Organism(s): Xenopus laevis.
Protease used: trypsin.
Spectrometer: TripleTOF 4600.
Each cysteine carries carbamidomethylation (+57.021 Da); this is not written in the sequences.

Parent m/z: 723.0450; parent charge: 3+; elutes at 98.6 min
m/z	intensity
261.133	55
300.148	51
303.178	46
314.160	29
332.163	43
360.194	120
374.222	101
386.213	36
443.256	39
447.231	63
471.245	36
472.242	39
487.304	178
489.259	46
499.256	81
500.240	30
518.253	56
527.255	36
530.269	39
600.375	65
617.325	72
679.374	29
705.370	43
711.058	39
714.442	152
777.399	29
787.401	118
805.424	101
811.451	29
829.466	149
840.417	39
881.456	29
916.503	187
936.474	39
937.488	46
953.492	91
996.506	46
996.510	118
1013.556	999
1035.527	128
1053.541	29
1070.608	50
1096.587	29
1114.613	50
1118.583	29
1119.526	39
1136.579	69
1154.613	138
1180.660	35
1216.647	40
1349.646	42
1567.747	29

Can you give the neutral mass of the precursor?
By the relation M = (m/z − 1.00728) × 3, M is 2166.113 Da.

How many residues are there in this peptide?
It contains 19 residues.

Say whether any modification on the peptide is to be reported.
No, nothing to report.

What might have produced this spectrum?
KEPYVSTFTTPSDNLLAQR
ID confidence: confident
Lower-ranked matches: none found

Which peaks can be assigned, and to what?
y2 +QR = 303.18, y3 +A = 374.22, y4 +L = 487.30, y5 +L = 600.38, y6 +N = 714.44, y7 +D = 829.47, y8 +S = 916.50, y9 +P = 1013.56, y10 +T = 1114.61, b4 = 518.25, b5 +V = 617.33, b7 +ST = 805.42, b9 +FT = 1053.54, b14 = 1567.75, y7-H2O = 811.45, y9-NH3 = 996.51, y10-H2O = 1096.59, b7-H2O = 787.40, b9-H2O = 1035.53, b10-H2O = 1136.58, int PYV = 360.19, int PYVS = 447.23, int PSDNL = 527.26

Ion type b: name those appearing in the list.
b4, b5, b7, b9 and b14.

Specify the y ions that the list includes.
y2, y3, y4, y5, y6, y7, y8, y9 and y10.